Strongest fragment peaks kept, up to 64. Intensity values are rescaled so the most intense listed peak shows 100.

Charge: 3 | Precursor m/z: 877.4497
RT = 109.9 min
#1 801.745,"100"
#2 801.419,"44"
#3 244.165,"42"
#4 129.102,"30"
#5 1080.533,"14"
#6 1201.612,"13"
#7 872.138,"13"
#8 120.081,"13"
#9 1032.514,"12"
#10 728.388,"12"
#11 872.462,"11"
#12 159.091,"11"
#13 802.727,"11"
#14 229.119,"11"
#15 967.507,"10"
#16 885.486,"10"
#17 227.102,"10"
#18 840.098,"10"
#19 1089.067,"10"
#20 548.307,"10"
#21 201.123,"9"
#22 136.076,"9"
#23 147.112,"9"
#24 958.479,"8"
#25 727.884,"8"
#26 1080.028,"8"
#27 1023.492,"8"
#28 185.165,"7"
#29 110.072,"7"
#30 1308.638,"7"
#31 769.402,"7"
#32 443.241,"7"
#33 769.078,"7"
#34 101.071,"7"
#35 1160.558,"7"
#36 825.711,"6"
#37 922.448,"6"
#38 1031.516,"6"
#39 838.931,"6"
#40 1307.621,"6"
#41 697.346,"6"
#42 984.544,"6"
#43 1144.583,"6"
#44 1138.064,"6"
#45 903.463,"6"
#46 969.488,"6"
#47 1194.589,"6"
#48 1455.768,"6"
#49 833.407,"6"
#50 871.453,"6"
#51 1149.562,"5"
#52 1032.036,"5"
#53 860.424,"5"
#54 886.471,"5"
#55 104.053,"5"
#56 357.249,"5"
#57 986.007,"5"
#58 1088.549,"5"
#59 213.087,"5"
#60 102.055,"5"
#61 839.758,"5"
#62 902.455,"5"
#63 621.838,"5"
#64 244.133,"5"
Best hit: IDPELEKEIGAKFEEDLDAMLPK
Match confidence: almost certain, 99%
Mods: none; Formula: C117H188N26O40S; Error: +2.9 ppm; Intensity explained: 38%; Backbone bonds with an ion: 15 of 22; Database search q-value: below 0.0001; Neutral mass: 2629.327 Da
Fragment ions: 102.06 imm(E), 104.05 imm(M), 120.08 imm(F), 129.10 y1-H2O, 147.11 y1, 201.12 a2, 229.12 b2, 244.17 y2, 357.25 y3, 697.35 b6, 838.93 y15++, 839.76 y22+++, 840.10 y22+++ isotope, 871.45 precursor-H2O+++, 902.46 y8, 903.46 y16++, 922.45 b16++, 958.48 y17-H2O++, 967.51 y17++, 1023.49 y18-NH3++, 1031.52 y9, 1032.04 y18++, 1088.55 y19++, 1144.58 y20-NH3++, 1160.56 y10, 1201.61 y21++, 1307.62 y11

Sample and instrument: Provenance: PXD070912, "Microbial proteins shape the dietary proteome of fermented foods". Sample details: material: tempeh; extract: SDS lysate, S-Trap tryptic peptides. Enzymatic digestion was performed using trypsin. MS2 spectra: HCD, acquired on Orbitrap Exploris 480.